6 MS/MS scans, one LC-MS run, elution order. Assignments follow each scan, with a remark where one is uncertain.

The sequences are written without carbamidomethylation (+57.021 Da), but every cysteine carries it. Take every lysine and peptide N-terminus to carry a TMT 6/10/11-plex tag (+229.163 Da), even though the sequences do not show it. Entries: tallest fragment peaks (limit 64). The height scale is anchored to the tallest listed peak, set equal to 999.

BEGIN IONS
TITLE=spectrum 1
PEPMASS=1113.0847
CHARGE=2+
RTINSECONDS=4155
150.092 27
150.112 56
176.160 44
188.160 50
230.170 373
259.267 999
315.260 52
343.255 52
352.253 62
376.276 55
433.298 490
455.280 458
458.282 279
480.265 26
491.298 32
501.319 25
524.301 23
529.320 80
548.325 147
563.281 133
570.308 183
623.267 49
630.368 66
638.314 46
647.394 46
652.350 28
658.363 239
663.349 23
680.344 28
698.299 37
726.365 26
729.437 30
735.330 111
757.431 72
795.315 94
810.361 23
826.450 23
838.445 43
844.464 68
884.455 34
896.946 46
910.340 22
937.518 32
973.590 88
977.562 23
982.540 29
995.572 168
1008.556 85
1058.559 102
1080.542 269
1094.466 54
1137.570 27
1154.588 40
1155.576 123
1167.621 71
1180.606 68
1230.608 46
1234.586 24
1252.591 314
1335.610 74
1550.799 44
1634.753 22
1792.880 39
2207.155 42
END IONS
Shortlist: not identified

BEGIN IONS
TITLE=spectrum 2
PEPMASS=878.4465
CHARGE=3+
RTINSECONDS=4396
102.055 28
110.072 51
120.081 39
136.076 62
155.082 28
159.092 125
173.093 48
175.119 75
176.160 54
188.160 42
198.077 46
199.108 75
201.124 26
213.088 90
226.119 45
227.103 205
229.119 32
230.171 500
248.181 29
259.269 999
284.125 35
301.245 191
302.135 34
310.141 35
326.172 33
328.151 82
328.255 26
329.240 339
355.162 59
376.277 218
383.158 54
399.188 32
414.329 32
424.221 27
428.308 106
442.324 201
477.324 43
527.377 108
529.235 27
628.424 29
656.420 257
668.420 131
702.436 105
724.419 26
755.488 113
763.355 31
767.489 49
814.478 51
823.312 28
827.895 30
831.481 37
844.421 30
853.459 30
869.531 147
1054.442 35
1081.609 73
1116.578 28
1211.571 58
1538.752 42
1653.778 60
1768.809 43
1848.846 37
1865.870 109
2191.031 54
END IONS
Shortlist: {"VLPEVPNDVIDNEDEPQTK plus an aluminium ion in place of three protons (+23.958 Da), site not determined": "tentative"}
Ion assignments: intact tag 230.171, b1 329.240, y1 376.277, b2 442.324, a1 301.245, b4 668.420, y4 702.436, internal-EPQ 355.162, b5 767.489, y2 477.324, y5 831.481, y14-H2O 1848.846, internal-PEV 326.172, a2 414.329, E immonium 102.055

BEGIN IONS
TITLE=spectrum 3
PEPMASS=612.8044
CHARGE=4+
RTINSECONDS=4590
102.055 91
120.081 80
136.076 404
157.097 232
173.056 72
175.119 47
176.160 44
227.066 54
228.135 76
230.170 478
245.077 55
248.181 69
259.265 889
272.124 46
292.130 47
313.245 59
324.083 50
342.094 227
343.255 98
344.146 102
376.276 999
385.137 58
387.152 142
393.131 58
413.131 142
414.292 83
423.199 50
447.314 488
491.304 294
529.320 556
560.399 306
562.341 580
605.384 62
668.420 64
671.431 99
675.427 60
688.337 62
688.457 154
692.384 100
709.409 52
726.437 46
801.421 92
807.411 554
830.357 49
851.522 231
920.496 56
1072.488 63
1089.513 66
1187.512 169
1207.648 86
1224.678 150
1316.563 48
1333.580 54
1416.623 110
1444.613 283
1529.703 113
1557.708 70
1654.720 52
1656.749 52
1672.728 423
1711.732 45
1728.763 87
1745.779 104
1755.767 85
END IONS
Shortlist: {"LADYDINDEQLDTIADK + a potassium ion in place of a proton (+37.956 Da) (site open)": "good"}
From protein: Probable NADH-dependent butanol dehydrogenase 1 (yugJ, O05239)
Ion assignments: y1 376.276, y3 562.341, b3 529.320, b5 807.411, intact tag 230.170, b12 1672.728, Y immonium 136.076, y2 491.304, b10 1444.613, b8 1187.512, a10 1416.623, b4 692.384, b1 343.255, E immonium 102.055, b13-H2O 1755.767, b2 414.292, internal-IN 228.135, b11 1557.708, y4 675.427, b6 920.496, b12-H2O 1654.720, b9 1316.563

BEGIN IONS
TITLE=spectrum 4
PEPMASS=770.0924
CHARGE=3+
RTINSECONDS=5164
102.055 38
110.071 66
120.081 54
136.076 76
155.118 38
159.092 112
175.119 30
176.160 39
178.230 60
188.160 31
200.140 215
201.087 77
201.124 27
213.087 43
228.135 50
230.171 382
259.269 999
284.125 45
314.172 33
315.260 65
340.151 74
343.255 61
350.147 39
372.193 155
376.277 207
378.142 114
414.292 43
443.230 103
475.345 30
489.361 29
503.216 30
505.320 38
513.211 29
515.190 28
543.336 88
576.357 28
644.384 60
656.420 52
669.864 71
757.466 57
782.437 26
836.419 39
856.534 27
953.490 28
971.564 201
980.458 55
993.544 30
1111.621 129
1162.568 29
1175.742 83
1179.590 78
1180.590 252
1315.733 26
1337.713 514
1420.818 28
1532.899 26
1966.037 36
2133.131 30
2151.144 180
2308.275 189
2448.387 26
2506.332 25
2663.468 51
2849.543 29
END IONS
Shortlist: {"LAETLVDPETGEILAEK with a sodium ion in place of a proton (+21.982 Da); the site is not settled": "good"}
From protein: DNA-directed RNA polymerase subunit beta (rpoB, P37870)
Ion assignments: y10 1337.713, intact tag 230.171, y1 376.277, b7 971.564, prec 2308.275, y8 1111.621, b3 543.336, a1 315.260, b1 343.255, b4 644.384, b5 757.466, b2 414.292, y2 505.320, E immonium 102.055, y16 1966.037, internal-LAE 314.172, y7-NH3 993.544, y3 576.357, b6 856.534

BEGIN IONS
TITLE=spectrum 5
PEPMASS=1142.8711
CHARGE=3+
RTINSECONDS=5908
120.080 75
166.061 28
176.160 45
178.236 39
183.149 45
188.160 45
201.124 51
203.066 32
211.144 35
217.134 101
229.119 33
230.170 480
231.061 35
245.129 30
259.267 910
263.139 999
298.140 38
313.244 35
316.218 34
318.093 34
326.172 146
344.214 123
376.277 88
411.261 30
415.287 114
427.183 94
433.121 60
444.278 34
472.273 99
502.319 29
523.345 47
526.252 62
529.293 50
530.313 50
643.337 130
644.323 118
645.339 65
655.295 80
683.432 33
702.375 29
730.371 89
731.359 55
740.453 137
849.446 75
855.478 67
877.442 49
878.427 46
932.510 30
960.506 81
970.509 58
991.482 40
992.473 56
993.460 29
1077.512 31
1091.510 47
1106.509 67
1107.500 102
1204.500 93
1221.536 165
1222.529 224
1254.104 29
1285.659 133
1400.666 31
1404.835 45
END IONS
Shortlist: {"NQGNSFNDDPFAN[Deamidated]DGKPIDISDDDLPF": "tentative", "NQGNSFN[Deamidated]DDPFANDGKPIDISDDDLPF": "speculative", "NQGNSFNDDPFANDGKPIDISDDDLPF selected as M+1": "speculative"}
Ion assignments under the best match: y2 263.139, intact tag 230.170, b9+i 1222.529, b9 1221.536, internal-PID 326.172, b4 643.337, b1 344.214, b2 472.273, b9-NH3 1204.500, b5 730.371, F immonium 120.080, a6 849.446, b8 1106.509, internal-N[Deamidated]DGK 645.339, internal-SDDD 433.121, b3 529.293, internal-DGK 530.313, b6 877.442, b7 991.482, a1 316.218, internal-SDD 318.093, a2 444.278, internal-KPID 683.432, y2-H2O 245.129, a5 702.375

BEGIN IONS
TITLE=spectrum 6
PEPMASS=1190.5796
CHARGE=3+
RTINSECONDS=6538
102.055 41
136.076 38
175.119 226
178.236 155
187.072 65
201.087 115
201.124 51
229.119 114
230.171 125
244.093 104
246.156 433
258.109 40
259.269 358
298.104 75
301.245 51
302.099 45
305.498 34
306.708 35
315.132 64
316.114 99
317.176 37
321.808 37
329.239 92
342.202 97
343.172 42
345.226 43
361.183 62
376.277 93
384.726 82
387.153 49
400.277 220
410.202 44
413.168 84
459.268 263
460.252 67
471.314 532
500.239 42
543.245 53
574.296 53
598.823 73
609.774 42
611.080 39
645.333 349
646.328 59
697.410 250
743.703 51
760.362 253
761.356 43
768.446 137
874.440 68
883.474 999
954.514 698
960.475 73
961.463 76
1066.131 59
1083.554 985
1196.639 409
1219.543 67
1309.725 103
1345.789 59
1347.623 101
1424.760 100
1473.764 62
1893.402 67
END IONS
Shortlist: {"VAAPEADAELIDLDQAIEEGAEESLN[Deamidated]ADVNAR selected as M+1": "tentative", "VAAPEADAELIDLDQAIEEGAEESLN[Deamidated]ADVN[Deamidated]AR": "speculative"}
The extra dalton could be deamidation or an isotope peak.
Ion assignments under the best match: b7 883.474, b9 1083.554, b8 954.514, b3 471.314, y2 246.156, b10 1196.639, y6 645.333, y4 459.268, y7 760.362, b5 697.410, y1 175.119, b2 400.277, b6 768.446, intact tag 230.171, internal-EA 201.087, internal-ID 229.119, internal-DQ 244.093, b11 1309.725, b12 1424.760, internal-EAD 316.114, internal-LID 342.202, b1 329.239, internal-PEAD 413.168, internal-EAD-H2O 298.104, y9 960.475, internal-AD 187.072, internal-DQA 315.132, y5 574.296, internal-SL 201.124, a1 301.245, internal-EADA 387.153, internal-N[Deamidated]AD 302.099, y3-NH3 343.172, E immonium 102.055, internal-ADA 258.109

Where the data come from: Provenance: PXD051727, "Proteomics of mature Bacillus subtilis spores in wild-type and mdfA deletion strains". The biological source of the sample is Bacillus subtilis PY79. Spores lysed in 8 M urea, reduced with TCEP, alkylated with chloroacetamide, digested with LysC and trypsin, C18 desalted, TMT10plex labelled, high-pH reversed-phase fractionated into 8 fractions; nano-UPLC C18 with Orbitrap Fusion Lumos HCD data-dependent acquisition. Protease for the digest: trypsin.